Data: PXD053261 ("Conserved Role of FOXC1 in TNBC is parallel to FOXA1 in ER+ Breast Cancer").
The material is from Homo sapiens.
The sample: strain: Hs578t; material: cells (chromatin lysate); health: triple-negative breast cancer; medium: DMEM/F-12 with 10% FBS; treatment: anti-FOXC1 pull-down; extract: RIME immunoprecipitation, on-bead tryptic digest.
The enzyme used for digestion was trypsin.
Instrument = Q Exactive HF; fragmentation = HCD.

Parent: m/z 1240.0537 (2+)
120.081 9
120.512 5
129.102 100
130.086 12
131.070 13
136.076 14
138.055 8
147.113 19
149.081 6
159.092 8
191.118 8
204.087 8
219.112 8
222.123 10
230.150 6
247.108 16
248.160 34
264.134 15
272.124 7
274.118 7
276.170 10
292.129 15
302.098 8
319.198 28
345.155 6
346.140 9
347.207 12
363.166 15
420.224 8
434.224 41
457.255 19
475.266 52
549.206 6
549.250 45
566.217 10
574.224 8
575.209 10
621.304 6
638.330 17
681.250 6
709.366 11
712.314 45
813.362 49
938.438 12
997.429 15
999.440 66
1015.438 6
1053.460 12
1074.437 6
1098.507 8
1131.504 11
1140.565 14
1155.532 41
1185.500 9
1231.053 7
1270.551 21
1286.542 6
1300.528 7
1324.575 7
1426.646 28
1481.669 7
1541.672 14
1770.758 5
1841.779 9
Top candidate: AFKQYANDN(+0.98)GVDGVWTYDDATK
ID confidence: near certain
PTMs: deamidation on N9 | Chemical formula: C110H155N27O39 | Monoisotopic mass: 2478.0975 Da | Share of listed intensity explained: 80% | Bonds covered: 18 of 21 | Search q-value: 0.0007 | Protein's organism: Streptococcus sp. | Observed mass: 2478.093 Da
Fragment annotation:
* 120.081 = Imm-F
* 129.102 = y1-18
* 130.086 = y1-17
* 136.076 = Imm-Y
* 147.113 = y1
* 159.092 = Imm-W
* 191.118 = a2
* 219.112 = b2
* 230.150 = y2-18
* 248.160 = y2
* 264.134 = QY-28 internal
* 272.124 = N(+0.98)GV internal
* 276.170 = FK internal
* 292.129 = QY internal
* 302.098 = DDA internal
* 319.198 = y3
* 347.207 = b3
* 363.166 = QYA internal
* 420.224 = KQY internal
* 434.224 = y4
* 457.255 = b4-18
* 475.266 = b4
* 549.250 = y5
* 621.304 = b5-17
* 638.330 = b5
* 709.366 = b6
* 712.314 = y6
* 813.362 = y7
* 938.438 = b8
* 999.440 = y8
* 1053.460 = b9
* 1098.507 = y9
* 1155.532 = y10
* 1231.053 = prec-18^2
* 1270.551 = y11
* 1324.575 = b12
* 1426.646 = y13
* 1541.672 = y14
* 1770.758 = y16
* 1841.779 = y17